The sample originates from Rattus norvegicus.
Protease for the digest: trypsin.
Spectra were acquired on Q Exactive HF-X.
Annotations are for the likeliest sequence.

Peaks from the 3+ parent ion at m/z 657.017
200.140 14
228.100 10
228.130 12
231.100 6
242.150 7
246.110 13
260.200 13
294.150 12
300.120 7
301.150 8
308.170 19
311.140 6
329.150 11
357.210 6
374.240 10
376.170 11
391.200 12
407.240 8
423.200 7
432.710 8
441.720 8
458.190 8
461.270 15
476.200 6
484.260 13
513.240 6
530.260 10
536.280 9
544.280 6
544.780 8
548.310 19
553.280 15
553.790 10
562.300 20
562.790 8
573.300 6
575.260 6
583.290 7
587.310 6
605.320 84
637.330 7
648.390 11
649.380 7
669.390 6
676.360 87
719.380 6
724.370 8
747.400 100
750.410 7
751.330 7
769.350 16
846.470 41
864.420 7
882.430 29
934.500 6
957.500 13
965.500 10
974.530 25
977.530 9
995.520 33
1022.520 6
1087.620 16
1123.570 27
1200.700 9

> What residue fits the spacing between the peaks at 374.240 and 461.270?
The residue matching the gap of 87.030 is serine (S), residue mass 87.032.

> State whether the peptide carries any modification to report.
No reportable modification.

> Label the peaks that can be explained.
y2 +LK 260.200; y3 +N 374.240; y4 +S 461.270; y5 +S 548.310; y6 +G 605.320; y7 +A 676.360; y8 +A 747.400; y9 +V 846.470; y10 +Q 974.530; y11 +I 1087.620; y12 +L 1200.700; y13++ +H 669.390; y19++ 934.500; b3 +TGS 246.110; b5 +TE 476.200; b6 +V 575.260; b8 +GH 769.350; b9 +L 882.430; b9++ 441.720; b10 +I 995.520; b11 +Q 1123.570; b11++ 562.300; y3-NH3 357.210; y6-H2O 587.310; y10-NH3 957.500; b3-H2O 228.100; b4-H2O 329.150; b5-H2O 458.190; b8-H2O 751.330; b8-H2O++ 376.170; b9-H2O 864.420; b9-H2O++ 432.710; b11-H2O++ 553.280; int(TE) 231.100; int(IQ) 242.150; int(GHL) 308.170; int(VGHL) 407.240; int(EVGH) 423.200

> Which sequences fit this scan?
TGSTEVGHLIQVAAGSSNLK (prob. 0.99)

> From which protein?
Aldehyde dehydrogenase, mitochondrial (Aldh2, P11884), residues 263 to 282.

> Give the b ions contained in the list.
b3, b5, b6, b8, b9, b10 and b11.

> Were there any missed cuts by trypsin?
No missed sites.

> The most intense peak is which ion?
That's y8 at m/z 747.400, in other words the last 8 residues (AAGSSNLK), charge 1+.